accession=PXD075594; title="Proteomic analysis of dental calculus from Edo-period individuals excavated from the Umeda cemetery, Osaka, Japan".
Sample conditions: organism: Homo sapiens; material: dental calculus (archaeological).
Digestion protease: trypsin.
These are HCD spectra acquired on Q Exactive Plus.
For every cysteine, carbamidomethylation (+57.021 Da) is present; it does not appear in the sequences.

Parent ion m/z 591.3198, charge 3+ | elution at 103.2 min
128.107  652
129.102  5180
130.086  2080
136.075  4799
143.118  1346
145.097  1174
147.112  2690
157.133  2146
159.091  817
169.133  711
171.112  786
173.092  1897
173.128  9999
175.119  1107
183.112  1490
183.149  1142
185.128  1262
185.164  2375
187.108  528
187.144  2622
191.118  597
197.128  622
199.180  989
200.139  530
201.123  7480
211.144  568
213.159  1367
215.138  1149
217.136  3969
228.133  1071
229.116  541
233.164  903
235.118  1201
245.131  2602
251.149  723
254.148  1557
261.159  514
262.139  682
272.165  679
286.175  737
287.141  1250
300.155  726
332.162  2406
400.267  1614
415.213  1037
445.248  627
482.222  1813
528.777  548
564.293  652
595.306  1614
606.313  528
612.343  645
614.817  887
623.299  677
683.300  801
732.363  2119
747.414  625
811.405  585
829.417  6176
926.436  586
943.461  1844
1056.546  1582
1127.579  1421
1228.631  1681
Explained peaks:
173.128: a2+
201.123: b2+
829.417: y7+
129.102: y1-H2O+
136.075: Y immonium
217.136: internal LM-CO
147.112: y1+
245.131: internal LM
332.162: b3+
185.164: internal LV-CO
157.133: internal AL-CO
732.363: y6+
130.086: y1-NH3+
173.092: internal TA
943.461: y8+
482.222: y4+
1228.631: y11+
595.306: y5+
1056.546: y9+
183.112: b2-H2O+
1127.579: y10+
213.159: internal LV
143.118: internal IG-CO
185.128: internal AL
235.118: internal PH
145.097: internal TA-CO
228.133: internal LN
415.213: y7++
614.817: y11++
171.112: internal IG
286.175: internal TAL
251.149: internal HI
262.139: y2+
564.293: y10++
445.248: b4+
926.436: y8-NH3+
811.405: y7-H2O+
528.777: y9++
200.139: internal LN-CO
Top candidate: SLMLVTALNPHIGYDK (0.99)
PTMs: none
Share of listed intensity explained: 79%
Bonds covered: 13 of 15
Residues whose order the peaks leave open: S1-L2, G13-Y14